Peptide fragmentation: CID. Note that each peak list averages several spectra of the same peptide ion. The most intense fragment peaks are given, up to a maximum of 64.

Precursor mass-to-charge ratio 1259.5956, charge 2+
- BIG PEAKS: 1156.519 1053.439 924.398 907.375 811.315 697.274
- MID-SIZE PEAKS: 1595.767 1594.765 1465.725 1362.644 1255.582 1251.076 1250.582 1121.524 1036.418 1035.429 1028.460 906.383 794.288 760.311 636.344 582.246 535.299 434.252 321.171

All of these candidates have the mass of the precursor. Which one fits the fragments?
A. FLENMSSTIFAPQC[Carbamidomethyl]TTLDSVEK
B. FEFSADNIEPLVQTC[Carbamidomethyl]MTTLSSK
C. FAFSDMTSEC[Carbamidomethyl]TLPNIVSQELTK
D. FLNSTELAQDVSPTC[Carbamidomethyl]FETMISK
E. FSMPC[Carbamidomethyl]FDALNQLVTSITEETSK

B; FEFSADNIEPLVQTC[Carbamidomethyl]MTTLSSK. Matches among the b and y ions: 0 for A, 16 for B, 0 for C, 0 for D and 1 for E.

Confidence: almost certain, 99%
Peak labels: 321.17 = y3 | 434.25 = y4 | 535.30 = y5 | 636.34 = y6 | 1028.46 = y9 | 1156.52 = y10 | 1255.58 = y11 | 1465.73 = y13 | 1594.77 = y14 | 1121.52 = y20 2+ | 582.25 = b5 | 697.27 = b6 | 811.32 = b7 | 924.40 = b8 | 1053.44 = b9 | 1362.64 = b12 | 794.29 = b7-NH3 | 906.38 = b8-H2O | 907.38 = b8-NH3 | 1035.43 = b9-H2O | 1036.42 = b9-NH3 | 1250.58 = precursor-H2O 2+ | 1251.08 = precursor-NH3 2+ | 1595.77 = y14 iso1